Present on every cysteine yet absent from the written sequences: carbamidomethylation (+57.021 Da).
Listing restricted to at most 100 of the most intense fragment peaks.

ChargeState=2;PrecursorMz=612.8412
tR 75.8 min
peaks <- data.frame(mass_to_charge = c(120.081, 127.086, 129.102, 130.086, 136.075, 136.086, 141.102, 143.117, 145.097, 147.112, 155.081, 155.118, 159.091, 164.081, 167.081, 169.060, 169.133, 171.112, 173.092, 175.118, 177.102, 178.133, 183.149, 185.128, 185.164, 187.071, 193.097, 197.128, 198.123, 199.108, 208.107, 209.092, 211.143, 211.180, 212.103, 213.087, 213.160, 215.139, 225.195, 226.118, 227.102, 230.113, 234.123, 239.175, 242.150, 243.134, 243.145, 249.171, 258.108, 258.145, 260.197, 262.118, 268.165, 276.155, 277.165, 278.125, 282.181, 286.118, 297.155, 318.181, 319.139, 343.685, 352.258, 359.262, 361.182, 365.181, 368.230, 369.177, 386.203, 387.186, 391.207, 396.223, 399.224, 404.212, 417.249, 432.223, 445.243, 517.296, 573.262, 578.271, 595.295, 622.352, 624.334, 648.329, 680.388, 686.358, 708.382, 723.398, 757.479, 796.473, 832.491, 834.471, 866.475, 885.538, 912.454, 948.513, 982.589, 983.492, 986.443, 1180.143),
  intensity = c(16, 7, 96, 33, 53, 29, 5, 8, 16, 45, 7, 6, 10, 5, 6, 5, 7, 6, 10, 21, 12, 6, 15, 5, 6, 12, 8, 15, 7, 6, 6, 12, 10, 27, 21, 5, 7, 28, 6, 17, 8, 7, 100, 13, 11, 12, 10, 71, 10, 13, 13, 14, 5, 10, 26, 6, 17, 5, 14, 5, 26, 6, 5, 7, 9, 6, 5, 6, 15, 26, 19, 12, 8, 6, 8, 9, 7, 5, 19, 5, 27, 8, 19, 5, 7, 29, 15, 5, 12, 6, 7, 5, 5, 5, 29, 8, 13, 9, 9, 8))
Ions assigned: {"immonium F": 120.08, "y(1)-H2O": 129.10, "y(1)-NH3": 130.09, "y(1)": 147.11, "a(2)": 249.17, "y(2)-H2O": 258.15, "y(2)": 276.16, "b(2)": 277.17, "internal FGL": 318.18, "internal NFG": 319.14, "y(3)-H2O": 386.20, "y(3)-NH3": 387.19, "b(3)": 391.21, "y(3)": 404.21, "internal NFGL": 432.22, "y(4)": 517.30, "b(5)-NH3": 578.27, "b(5)": 595.30, "a(6)": 680.39, "b(6)": 708.38, "y(7)": 834.47, "y(8)": 948.51}
Proposed peptide: (+26.02)-IHNFGLIQEK
Confidence: high, 90%
Theoretical neutral mass: 1223.6663 Da
Share of listed intensity explained: 34%
Source protein: Very long-chain specific acyl-CoA dehydrogenase, mitochondrial (ACADVL, P49748)
Residues: 373-382
Protein's organism: Homo sapiens
Neutral mass: 1223.668 Da
Order not fixed by the main ion series: I1-H2, F4-G5

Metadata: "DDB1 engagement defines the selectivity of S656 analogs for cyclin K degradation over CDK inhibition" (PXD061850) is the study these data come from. Origin (species): Homo sapiens. Conditions of this sample: strain: OCI-AML5; material: cells. Digestion enzyme: trypsin. The mass spectrometer used was Q Exactive HF, with HCD as the fragmentation method.